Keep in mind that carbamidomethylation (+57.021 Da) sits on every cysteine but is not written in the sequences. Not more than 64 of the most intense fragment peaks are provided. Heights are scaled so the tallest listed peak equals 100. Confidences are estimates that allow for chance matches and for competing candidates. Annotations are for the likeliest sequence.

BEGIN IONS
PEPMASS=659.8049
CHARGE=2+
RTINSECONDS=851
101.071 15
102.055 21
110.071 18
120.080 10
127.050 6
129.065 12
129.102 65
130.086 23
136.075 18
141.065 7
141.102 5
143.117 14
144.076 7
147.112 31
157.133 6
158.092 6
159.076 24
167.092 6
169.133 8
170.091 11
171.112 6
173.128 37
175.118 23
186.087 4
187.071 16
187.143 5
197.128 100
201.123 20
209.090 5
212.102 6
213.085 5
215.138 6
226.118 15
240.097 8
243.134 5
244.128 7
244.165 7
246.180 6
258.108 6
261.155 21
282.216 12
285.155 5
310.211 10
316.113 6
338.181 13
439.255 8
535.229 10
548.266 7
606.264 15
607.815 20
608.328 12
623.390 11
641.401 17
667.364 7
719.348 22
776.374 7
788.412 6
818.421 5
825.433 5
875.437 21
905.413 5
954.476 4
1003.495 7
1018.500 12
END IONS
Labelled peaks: imm. Q (101.071), imm. E (102.055), y1-NH3 (158.092), a2 (159.076), y1 (175.118), b2 (187.071), b3 (316.113), y4 (535.229), y5 (606.264), y6 (719.348), y7 (818.421), y8 (875.437), y9 (1003.495)
Putative peptide: DAEQGVLAACER
Match confidence: very high
PTMs: only the fixed ones
Monoisotopic mass: 1317.5983 Da
Error: -2.3 ppm
Share of listed intensity explained: 22%
Bonds covered: 8 of 11

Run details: Proteolytic enzyme: trypsin. Fragment spectra were generated by HCD and measured on Q Exactive HF.